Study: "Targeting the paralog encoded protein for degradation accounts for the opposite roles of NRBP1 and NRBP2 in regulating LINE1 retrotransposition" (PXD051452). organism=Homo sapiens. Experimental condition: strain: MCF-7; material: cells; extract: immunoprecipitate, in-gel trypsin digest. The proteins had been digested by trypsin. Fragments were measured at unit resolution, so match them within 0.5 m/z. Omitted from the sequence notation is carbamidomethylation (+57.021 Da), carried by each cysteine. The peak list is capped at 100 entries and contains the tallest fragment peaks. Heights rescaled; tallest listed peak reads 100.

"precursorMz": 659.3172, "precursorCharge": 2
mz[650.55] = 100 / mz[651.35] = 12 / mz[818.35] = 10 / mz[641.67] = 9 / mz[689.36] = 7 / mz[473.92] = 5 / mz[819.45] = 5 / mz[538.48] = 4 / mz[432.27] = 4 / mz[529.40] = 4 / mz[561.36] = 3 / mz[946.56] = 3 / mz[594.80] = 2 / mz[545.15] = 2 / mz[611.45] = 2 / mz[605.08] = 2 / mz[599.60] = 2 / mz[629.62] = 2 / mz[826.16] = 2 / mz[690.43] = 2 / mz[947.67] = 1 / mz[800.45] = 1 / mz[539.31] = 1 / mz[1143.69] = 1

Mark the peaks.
{"y(3)": 432.27, "y(4)": 561.36, "y(5)": 689.36, "y(6)": 818.35, "y(7)": 946.56, "y(7)++": 473.92, "y(8)++": 538.48, "y(9)++": 594.80, "b(9)": 1143.69, "y(6)-H2O": 800.45, "y(8)-H2O++": 529.40, "b(5)-H2O": 611.45, "p-H2O++": 650.55, "y(5) M+1": 690.43, "y(6) M+1": 819.45, "y(7) M+1": 947.67}

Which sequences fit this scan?
ELEKEQEQER (prob. 0.99)